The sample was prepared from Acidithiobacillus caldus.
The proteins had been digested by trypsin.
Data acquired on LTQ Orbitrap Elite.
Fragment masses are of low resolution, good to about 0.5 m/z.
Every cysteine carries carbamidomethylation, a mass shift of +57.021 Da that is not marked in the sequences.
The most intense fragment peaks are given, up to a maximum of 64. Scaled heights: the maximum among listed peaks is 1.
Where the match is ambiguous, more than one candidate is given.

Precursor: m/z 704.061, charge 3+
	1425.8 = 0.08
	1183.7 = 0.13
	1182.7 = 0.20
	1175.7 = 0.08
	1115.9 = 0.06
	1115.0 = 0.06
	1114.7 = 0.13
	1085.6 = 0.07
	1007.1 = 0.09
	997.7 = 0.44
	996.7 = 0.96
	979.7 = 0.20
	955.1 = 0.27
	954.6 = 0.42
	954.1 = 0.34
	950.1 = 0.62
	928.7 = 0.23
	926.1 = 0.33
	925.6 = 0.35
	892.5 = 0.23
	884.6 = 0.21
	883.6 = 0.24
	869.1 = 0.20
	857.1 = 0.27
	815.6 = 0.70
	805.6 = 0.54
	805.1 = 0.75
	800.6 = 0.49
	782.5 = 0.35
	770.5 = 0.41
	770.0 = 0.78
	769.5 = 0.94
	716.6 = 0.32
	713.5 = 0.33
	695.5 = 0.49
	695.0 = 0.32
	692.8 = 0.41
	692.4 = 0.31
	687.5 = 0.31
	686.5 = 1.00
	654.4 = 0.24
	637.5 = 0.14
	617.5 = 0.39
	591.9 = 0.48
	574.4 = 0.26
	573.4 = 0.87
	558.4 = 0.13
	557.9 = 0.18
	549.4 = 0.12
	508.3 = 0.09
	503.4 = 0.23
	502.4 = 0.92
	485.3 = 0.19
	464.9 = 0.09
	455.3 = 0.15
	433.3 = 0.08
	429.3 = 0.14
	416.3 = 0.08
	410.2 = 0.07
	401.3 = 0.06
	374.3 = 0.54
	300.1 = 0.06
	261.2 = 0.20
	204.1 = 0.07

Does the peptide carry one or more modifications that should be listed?
No modifications to list.

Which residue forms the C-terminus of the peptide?
K, that is, lysine.

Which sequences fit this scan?
IGGNIAQGATIWLEIAQLGGK
Confidence in the match: 99%

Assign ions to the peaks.
m/z 204.1: y(2)
m/z 261.2: y(3)
m/z 374.3: y(4)
m/z 502.4: y(5)
m/z 573.4: y(6)
m/z 686.5: y(7)
m/z 815.6: y(8)
m/z 928.7: y(9)
m/z 464.9: y(9)(2+)
m/z 1114.7: y(10)
m/z 557.9: y(10)(2+)
m/z 455.3: b(5)
m/z 654.4: b(7)
m/z 782.5: b(9)
m/z 883.6: b(10)
m/z 996.7: b(11)
m/z 1182.7: b(12)
m/z 591.9: b(12)(2+)
m/z 769.5: b(15)(2+)
m/z 805.1: b(16)(2+)
m/z 869.1: b(17)(2+)
m/z 925.6: b(18)(2+)
m/z 954.1: b(19)(2+)
m/z 485.3: y(5)-NH3
m/z 508.3: b(6)-H2O
m/z 637.5: b(7)-NH3
m/z 433.3: b(10)-H2O(2+)
m/z 503.4: y(5) 13C
m/z 574.4: y(6) 13C
m/z 687.5: y(7) 13C
m/z 997.7: b(11) 13C
m/z 1183.7: b(12) 13C

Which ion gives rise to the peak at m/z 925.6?
You are looking at b(18)(2+) at m/z 925.6, which corresponds to the first 18 residues (IGGNIAQGATIWLEIAQL), charge 2+.